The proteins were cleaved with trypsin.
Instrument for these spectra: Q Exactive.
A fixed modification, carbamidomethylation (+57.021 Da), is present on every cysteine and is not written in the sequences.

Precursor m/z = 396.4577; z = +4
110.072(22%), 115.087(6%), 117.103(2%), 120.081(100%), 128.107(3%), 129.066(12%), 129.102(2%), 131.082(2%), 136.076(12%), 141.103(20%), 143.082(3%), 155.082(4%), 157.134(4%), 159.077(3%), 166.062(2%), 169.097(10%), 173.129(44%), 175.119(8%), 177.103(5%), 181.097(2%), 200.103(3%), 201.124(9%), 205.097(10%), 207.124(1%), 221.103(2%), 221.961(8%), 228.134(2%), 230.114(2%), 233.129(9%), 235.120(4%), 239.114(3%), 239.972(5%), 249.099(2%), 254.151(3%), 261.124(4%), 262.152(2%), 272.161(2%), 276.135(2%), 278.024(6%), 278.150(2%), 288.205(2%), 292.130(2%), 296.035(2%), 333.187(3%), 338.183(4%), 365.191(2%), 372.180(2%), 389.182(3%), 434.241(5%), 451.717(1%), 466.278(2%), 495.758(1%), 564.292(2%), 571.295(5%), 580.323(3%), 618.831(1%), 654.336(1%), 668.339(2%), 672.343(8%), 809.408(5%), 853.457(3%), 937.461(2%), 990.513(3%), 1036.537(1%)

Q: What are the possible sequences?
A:
1. FGAASLVQHTHTASR: firm, 99%

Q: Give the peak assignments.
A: 110.072 imm. H; 115.087 internal AA-CO; 120.081 imm. F; 129.066 internal GA; 131.082 internal AS-CO; 143.082 internal AA; 159.077 internal AS; 175.119 y1; 177.103 a2; 200.103 internal GAA; 205.097 b2; 221.103 internal HT-H2O; 228.134 internal VQ; 230.114 internal AAS; 239.114 internal HT; 254.151 internal ASL-H2O; 262.152 y2; 272.161 internal ASL; 276.135 b3; 333.187 y3; 365.191 internal VQH; 434.241 y4; 571.295 y5; 618.831 y11^2; 654.336 y12^2; 672.343 y6; 809.408 y7; 937.461 y8; 1036.537 y9
Likely interfering peptide: SLPAPYQPHHSSVNKYR, charge 5, m/z 397.01; its peaks: 201.124 b2; 338.183 y2; 466.278 y3; 580.323 y4; 853.457 y7; 990.513 y8